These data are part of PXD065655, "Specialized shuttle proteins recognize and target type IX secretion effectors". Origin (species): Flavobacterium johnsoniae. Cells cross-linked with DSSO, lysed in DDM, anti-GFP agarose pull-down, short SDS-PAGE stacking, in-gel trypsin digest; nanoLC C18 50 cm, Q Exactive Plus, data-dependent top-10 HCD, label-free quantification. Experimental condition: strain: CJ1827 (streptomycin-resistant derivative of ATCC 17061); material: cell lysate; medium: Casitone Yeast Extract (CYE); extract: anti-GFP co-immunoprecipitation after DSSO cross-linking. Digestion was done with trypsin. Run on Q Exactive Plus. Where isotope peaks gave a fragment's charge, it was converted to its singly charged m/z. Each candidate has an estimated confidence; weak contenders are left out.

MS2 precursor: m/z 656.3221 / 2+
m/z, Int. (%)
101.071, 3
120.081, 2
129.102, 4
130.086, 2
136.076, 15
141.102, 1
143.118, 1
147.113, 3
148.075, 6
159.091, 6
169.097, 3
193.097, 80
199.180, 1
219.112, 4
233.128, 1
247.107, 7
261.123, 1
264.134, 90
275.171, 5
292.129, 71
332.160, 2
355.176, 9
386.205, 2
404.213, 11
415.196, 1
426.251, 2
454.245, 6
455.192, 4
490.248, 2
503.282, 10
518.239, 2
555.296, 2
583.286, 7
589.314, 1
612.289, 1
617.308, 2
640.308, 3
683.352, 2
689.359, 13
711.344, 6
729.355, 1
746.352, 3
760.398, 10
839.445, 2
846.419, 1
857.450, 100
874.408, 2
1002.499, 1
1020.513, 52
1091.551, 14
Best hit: [+57.0215]-YAYPAWVEGAK
ID confidence: 0.80
Measured neutral mass: 1310.630 Da
Fragment ions: y1-H2O (129.102), y1-NH3 (130.086), immonium Y (136.076), internal-PA-CO (141.102), y1 (147.113), immonium W (159.091), internal-PA (169.097), a1 (193.097), internal-YP-CO (233.128), internal-YP (261.123), a2 (264.134), y3 (275.171), b2 (292.129), internal-AYP (332.160), internal-PAW (355.176), y4-H2O (386.205), y4 (404.213), internal-WVE (415.196), internal-PAWV (454.245), b3 (455.192), y5 (503.282), internal-YPAW (518.239), internal-PAWVE (583.286), internal-PAWVEG (640.308), y6 (689.359), y7 (760.398), y8-H2O (839.445), y8 (857.450), y9-H2O (1002.499), y9 (1020.513), y10 (1091.551)